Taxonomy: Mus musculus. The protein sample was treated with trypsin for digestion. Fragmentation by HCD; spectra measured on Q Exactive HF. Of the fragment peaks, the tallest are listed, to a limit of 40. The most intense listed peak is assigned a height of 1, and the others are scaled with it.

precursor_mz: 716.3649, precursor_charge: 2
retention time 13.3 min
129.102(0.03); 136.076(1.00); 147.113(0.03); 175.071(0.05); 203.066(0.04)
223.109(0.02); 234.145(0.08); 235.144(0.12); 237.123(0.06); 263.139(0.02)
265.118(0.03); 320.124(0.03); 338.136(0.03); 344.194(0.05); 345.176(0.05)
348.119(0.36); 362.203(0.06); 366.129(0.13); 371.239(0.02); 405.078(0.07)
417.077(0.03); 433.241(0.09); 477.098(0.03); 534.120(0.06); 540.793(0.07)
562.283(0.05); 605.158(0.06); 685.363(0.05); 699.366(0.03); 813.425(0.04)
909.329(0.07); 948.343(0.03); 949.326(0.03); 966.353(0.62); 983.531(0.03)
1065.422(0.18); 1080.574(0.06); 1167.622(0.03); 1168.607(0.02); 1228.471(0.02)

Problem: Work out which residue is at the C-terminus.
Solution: Arginine [R].

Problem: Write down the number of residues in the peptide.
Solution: A total of 13 residues.

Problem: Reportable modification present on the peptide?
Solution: None to report.

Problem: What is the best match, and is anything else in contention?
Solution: {"TYSPGLQGQEPVR": "high"}

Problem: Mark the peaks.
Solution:
ion	m/z
imm(Y)	136.076
a2+	237.123
b2+	265.118
y3+	371.239
y10++	540.793
y6+	685.363
y7+	813.425
y9+	983.531
y10+	1080.574
y11+	1167.622

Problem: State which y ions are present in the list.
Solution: y3, y6, y7, y9, y10 and y11.